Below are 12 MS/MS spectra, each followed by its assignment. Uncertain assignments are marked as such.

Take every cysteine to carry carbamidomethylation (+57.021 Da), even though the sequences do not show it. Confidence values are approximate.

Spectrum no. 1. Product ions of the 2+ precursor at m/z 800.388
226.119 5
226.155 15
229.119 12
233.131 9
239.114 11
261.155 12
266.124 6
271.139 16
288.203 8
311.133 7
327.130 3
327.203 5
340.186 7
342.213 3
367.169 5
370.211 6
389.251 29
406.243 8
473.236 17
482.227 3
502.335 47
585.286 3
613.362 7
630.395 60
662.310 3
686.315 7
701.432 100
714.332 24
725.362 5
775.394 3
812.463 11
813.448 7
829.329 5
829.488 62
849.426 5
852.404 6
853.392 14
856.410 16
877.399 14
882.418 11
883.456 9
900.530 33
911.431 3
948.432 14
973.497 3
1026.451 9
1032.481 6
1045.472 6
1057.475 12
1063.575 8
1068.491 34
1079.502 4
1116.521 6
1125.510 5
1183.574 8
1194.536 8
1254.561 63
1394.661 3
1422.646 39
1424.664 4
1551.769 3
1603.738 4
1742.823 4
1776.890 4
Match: none found
Observed mass: 1598.761 Da

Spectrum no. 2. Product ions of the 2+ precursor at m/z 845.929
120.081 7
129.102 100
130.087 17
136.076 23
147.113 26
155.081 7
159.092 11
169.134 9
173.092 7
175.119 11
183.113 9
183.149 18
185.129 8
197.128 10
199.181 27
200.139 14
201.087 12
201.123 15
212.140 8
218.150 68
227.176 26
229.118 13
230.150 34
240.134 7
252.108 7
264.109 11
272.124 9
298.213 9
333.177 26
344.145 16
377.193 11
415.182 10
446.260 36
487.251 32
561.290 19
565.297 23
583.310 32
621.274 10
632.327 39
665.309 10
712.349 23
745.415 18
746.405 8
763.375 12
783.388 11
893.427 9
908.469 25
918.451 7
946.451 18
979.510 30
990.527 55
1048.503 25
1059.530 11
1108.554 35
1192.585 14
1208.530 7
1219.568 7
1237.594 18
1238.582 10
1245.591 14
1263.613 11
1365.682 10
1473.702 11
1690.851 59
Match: LAPDRYGM[Oxidation]DIPLDAK
Posterior probability: 0.70
Observed mass: 1689.843 Da
What each peak is: 147.113 [y1 +K] | 218.150 [y2 +A] | 333.177 [y3 +D] | 446.260 [y4 +L] | 918.451 [y8] | 185.129 [b2 +LA] | 1245.591 [b11] | 1473.702 [b13 +LD] | 129.102 [y1-18] | 130.087 [y1-17] | 200.139 [y2-18] | 201.123 [y2-17] | 1690.851 [precursor] | 377.193 [internal RYG] | 136.076 [Y immonium]

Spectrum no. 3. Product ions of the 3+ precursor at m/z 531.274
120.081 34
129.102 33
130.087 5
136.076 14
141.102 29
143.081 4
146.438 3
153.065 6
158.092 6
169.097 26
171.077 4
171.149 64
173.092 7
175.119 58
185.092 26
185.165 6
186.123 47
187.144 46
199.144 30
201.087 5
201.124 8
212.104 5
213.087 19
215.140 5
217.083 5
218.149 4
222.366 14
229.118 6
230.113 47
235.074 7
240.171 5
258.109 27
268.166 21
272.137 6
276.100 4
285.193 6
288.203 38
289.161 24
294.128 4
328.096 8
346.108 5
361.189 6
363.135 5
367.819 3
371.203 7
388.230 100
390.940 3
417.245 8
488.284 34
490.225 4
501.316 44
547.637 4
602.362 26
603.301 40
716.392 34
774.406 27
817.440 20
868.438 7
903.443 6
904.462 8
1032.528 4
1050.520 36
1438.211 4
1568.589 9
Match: unidentified
Observed mass: 1590.800 Da

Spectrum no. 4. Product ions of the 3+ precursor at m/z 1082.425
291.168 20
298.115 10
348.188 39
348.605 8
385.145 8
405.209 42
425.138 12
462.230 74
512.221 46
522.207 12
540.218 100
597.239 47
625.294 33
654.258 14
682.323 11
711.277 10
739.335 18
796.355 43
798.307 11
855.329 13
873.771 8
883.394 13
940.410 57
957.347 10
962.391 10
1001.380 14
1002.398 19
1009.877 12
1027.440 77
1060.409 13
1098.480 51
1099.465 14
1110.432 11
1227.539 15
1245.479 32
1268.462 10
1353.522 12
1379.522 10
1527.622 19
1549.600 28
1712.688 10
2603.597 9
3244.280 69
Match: not identified
Observed mass: 3244.253 Da

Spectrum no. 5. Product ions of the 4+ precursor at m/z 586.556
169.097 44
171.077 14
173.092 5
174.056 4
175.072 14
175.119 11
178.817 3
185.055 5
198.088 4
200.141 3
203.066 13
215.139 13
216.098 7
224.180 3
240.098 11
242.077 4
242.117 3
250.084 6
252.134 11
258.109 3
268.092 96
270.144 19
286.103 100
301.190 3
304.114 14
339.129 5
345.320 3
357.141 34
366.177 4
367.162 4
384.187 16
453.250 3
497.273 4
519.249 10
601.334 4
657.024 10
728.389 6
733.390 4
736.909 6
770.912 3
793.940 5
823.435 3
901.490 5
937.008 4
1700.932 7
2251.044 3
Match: no peptide assigned
Observed mass: 2342.195 Da

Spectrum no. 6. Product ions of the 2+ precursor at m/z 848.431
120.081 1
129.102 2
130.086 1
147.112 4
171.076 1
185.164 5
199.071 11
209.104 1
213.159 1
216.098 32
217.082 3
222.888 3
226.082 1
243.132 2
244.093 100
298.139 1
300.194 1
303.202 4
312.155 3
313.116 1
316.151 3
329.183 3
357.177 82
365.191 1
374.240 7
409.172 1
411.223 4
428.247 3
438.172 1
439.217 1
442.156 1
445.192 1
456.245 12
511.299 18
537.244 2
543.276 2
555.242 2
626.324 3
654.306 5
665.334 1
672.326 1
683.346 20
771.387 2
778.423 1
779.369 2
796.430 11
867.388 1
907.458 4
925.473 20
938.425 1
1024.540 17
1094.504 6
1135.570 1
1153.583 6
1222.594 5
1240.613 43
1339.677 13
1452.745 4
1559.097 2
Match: not identified
Observed mass: 1694.847 Da

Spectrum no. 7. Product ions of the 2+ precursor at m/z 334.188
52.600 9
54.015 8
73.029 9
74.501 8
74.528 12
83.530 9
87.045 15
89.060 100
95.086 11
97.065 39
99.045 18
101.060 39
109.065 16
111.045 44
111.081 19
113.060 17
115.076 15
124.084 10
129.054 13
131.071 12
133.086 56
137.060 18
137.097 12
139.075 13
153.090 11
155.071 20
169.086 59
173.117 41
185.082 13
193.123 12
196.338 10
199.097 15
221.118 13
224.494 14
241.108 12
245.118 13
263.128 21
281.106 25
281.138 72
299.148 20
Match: unidentified
Observed mass: 666.361 Da

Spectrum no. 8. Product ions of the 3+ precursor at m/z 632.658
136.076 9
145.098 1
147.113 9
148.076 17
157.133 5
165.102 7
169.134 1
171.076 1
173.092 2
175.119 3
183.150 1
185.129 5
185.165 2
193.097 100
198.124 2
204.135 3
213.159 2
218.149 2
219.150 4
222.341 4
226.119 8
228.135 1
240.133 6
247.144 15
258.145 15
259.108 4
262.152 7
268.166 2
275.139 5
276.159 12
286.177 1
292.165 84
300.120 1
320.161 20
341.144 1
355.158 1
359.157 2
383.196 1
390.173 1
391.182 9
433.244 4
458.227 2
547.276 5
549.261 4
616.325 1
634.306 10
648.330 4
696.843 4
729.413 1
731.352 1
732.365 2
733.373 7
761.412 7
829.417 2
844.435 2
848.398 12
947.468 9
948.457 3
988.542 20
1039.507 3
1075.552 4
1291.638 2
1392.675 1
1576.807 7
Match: unidentified
Observed mass: 1894.952 Da

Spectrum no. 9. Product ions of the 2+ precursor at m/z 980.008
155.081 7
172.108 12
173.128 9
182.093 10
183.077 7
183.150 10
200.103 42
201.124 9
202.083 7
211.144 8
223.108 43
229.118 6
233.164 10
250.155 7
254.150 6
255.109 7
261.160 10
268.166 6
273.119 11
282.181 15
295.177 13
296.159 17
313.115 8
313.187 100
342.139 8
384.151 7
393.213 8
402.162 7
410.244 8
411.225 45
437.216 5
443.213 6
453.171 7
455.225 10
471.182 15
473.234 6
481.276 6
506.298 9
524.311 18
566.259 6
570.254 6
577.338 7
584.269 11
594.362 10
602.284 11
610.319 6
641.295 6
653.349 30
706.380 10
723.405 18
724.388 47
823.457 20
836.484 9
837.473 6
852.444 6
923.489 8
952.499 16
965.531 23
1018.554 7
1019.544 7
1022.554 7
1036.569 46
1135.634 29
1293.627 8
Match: QAIPLAELEAVESGGASLFG
Posterior probability: 0.99
Protein match: Ribosomal protein YMR-31 (BJF96_g3105, A0A2J8D8V9)
Observed mass: 1958.001 Da
What each peak is: 223.108 [y2 +FG] | 200.103 [b2 +QA] | 313.187 [b3 +I] | 410.244 [b4 +P] | 594.362 [b6 +LA] | 723.405 [b7 +E] | 836.484 [b8 +L] | 965.531 [b9 +E] | 1036.569 [b10 +A] | 1135.634 [b11 +V] | 182.093 [b2-18] | 183.077 [b2-17] | 295.177 [b3-18] | 296.159 [b3-17] | 393.213 [b4-17] | 506.298 [b5-17] | 577.338 [b6-17] | 706.380 [b7-17] | 1018.554 [b10-18] | 1019.544 [b10-17] | 172.108 [a2] | 173.128 [internal SL-28] | 183.150 [internal IP-28] | 201.124 [internal SL] | 202.083 [internal SGG] | 211.144 [internal IP] | 229.118 [internal VE] | 233.164 [internal LF-28] | 261.160 [internal LF] | 273.119 [internal SGGA] | 282.181 [internal AIP] | 411.225 [internal PLAE] | 443.213 [internal AELE] | 524.311 [internal PLAEL] | 653.349 [internal PLAELE]

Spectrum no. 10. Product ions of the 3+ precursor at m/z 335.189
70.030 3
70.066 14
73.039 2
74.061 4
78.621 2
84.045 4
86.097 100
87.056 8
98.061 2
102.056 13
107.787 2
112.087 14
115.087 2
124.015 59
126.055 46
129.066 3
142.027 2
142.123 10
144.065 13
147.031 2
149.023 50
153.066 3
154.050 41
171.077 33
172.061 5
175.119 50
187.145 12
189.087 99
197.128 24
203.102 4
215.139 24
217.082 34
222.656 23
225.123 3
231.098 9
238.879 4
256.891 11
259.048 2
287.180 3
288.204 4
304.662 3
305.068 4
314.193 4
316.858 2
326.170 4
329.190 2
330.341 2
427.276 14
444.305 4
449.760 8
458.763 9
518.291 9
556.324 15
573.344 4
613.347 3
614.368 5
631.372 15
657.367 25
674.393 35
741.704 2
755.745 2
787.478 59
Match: SEITELRR
Posterior probability: 0.99
Protein match: Keratin, type I cytoskeletal 10 (KRT10, P13645)
Observed mass: 1002.545 Da
What each peak is: 175.119 [y1 +R] | 444.305 [y3 +LR] | 222.656 [y3^2] | 573.344 [y4 +E] | 287.180 [y4^2] | 674.393 [y5 +T] | 787.478 [y6 +I] | 458.763 [y7^2 +E] | 217.082 [b2 +SE] | 314.193 [y2-17] | 427.276 [y3-17] | 556.324 [y4-17] | 657.367 [y5-17] | 449.760 [y7-18^2] | 189.087 [a2] | 329.190 [precursor-18^3] | 187.145 [internal IT-28] | 197.128 [internal IT-18] | 203.102 [internal TE-28] | 215.139 [internal IT] | 231.098 [internal TE] | 74.061 [T immonium] | 84.045 [E-18 immonium] | 86.097 [L/I immonium] | 102.056 [E immonium] | 112.087 [R-17 immonium]

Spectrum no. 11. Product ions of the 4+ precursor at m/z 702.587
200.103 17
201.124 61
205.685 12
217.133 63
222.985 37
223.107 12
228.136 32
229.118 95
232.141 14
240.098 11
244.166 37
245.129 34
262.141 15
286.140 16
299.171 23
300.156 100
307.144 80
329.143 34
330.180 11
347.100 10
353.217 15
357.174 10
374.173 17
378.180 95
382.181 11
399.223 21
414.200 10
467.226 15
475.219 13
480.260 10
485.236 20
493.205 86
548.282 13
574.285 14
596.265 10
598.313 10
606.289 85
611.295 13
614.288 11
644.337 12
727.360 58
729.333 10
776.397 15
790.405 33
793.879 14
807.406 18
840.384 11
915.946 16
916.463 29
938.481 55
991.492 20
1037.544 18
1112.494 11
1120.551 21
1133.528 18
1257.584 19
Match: IDAVQAEYSPFETVHETNGLIDACK
Posterior probability: 0.99
Observed mass: 2806.319 Da
What each peak is: 307.144 [y2 +CK] | 378.180 [y3 +A] | 493.205 [y4 +D] | 606.289 [y5 +I] | 776.397 [y7 +GL] | 991.492 [y9 +TN] | 1257.584 [y11 +HE] | 793.879 [y14^2 +ETV] | 915.946 [y16^2 +PF] | 229.118 [b2 +ID] | 300.156 [b3 +A] | 399.223 [b4 +V] | 598.313 [b6 +QA] | 727.360 [b7 +E] | 201.124 [a2] | 200.103 [internal QA] | 217.133 [internal PF-28] | 228.136 [internal VQ] | 245.129 [internal PF] | 286.140 [internal DAV] | 299.171 [internal AVQ] | 329.143 [internal QAE] | 347.100 [internal DAC] | 374.173 [internal PFE] | 414.200 [internal DAVQ] | 467.226 [internal ETVH] | 475.219 [internal PFET] | 574.285 [internal PFETV]

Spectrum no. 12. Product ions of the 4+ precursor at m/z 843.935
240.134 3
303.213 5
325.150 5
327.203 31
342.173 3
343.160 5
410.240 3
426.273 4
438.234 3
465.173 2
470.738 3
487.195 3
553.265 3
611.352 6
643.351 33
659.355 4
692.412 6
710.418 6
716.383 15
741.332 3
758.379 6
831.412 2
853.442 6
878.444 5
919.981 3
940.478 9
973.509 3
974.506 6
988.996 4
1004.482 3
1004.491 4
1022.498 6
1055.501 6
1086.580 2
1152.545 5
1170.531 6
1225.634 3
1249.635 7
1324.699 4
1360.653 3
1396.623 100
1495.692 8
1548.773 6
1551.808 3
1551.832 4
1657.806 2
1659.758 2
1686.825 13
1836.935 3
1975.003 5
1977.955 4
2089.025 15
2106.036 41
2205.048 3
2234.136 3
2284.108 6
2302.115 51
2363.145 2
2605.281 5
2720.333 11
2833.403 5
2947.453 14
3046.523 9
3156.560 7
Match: VVQVNIDLEEKPGTINKVPEDDSHGGGWLAR
Posterior probability: 0.99
Protein match: Glycine cleavage system H protein (BJF96_g6747, A0A444RTN4)
Observed mass: 3371.711 Da
What each peak is: 659.355 [y6] | 716.383 [y7 +G] | 853.442 [y8 +H] | 940.478 [y9 +S] | 470.738 [y9^2] | 1055.501 [y10 +D] | 1170.531 [y11 +D] | 1396.623 [y13 +PE] | 1495.692 [y14 +V] | 2106.036 [y20] | 2234.136 [y21 +K] | 2363.145 [y22 +E] | 831.412 [y23^3 +E] | 2605.281 [y24 +L] | 2720.333 [y25 +D] | 1360.653 [y25^2] | 2833.403 [y26 +I] | 2947.453 [y27 +N] | 3046.523 [y28 +V] | 327.203 [b3 +VVQ] | 426.273 [b4 +V] | 2089.025 [y20-17] | 3156.560 [y29-18] | 343.160 [internal NID] | 611.352 [internal PGTINK]

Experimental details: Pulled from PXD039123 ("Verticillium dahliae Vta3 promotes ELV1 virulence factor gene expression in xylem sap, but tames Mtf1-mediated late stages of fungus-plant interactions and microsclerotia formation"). The sample originates from Verticillium dahliae JR2. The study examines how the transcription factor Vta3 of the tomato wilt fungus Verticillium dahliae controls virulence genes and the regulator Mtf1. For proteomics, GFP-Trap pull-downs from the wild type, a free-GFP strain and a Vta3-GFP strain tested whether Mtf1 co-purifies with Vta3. Mycelium grown 5 days in potato dextrose medium; protein extraction, GFP-Trap agarose pull-down, chloroform-methanol extraction, trypsin digest with RapiGest, StageTip cleanup; nanoLC-MS/MS on Q Exactive HF (HCD), MaxQuant/Perseus label-free analysis. Proteins were cut into peptides with trypsin. Mass spectrometer: Q Exactive HF. The software merged each recognised isotope cluster into one peak at charge 1.